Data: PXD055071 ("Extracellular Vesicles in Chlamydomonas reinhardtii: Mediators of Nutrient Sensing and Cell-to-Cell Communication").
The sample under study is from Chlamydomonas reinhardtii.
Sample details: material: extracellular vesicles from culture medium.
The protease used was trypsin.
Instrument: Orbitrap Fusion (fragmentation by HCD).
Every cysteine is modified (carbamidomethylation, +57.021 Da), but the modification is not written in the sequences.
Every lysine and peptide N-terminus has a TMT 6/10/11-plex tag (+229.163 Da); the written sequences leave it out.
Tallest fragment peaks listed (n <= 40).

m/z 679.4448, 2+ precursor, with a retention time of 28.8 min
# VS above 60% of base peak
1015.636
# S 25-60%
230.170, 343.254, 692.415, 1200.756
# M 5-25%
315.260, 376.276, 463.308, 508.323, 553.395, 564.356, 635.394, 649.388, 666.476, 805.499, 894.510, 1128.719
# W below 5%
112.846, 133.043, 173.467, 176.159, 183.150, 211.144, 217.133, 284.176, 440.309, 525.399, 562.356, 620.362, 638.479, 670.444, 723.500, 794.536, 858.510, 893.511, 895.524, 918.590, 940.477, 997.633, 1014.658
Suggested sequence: LPLLGATSK (confidence 0.99)
PTMs: only the fixed ones | Theoretical neutral mass: 1356.8746 Da | Mass error: +0.3 ppm | Backbone bonds with an ion: 8 of 8 | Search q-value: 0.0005 | Measured neutral mass: 1356.875 Da | Residues the ladder does not order: none
Fragment ions:
m/z 376.276: y(1)
m/z 463.308: y(2)
m/z 564.356: y(3)
m/z 635.394: y(4)
m/z 692.415: y(5)
m/z 805.499: y(6)
m/z 918.590: y(7)
m/z 1015.636: y(8)
m/z 508.323: y(8)++
m/z 343.254: b(1)
m/z 440.309: b(2)
m/z 553.395: b(3)
m/z 666.476: b(4)
m/z 723.500: b(5)
m/z 794.536: b(6)
m/z 997.633: y(8)-H2O
m/z 315.260: a(1)
m/z 525.399: a(3)
m/z 638.479: a(4)
m/z 670.444: precursor-H2O++
m/z 183.150: int. PL-CO
m/z 211.144: int. PL
m/z 230.170: intact tag